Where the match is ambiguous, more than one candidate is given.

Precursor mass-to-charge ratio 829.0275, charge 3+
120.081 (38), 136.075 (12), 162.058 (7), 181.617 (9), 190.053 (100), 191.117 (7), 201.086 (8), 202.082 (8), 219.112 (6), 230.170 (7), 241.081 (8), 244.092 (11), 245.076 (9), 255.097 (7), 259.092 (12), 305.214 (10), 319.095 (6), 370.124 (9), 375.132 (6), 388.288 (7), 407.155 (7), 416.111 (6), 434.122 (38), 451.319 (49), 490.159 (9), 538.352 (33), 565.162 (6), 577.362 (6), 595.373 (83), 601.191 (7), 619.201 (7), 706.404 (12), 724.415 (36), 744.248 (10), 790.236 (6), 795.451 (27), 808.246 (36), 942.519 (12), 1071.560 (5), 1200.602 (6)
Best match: (ac)-M(ox)EDMNEYSNIEEFAEGSK(tmtpro)
Confidence: high
Protein: Heterogeneous nuclear ribonucleoprotein D-like (HNRNPDL, O14979)
Precursor neutral mass: 2484.061 Da
Order not fixed by the main ion series: N5-E6, Y7-I10
What each peak is: 120.081 immonium F, 136.075 immonium Y, 162.058 a1, 190.053 b1, 191.117 internal-FA-CO, 201.086 internal-AE, 202.082 internal-SN, 219.112 internal-FA, 241.081 internal-EE-H2O, 244.092 internal-NE, 245.076 internal-ED, 255.097 b2-CH4SO, 259.092 internal-EE, 305.214 whole tag, 319.095 b2, 370.124 b3-CH4SO, 375.132 internal-MNE, 407.155 internal-NEY, 416.111 b3-H2O, 434.122 b3, 451.319 y1, 490.159 internal-EDMN, 538.352 y2, 565.162 b4, 577.362 y3-H2O, 595.373 y3, 706.404 y4-H2O, 724.415 y4, 744.248 b6-CH4SO, 790.236 b6-H2O, 795.451 y5, 808.246 b6, 942.519 y6, 1071.560 y7, 1200.602 y8

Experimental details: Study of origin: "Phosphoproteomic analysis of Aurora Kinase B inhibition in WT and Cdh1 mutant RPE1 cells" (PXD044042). Sample: Homo sapiens. The sample: strain: RPE1; material: cells; tmt mix: wild type and Cdh1 mutant, barasertib and untreated. The proteins underwent trypsin digestion. The instrument was Orbitrap Eclipse, and the fragmentation method was HCD.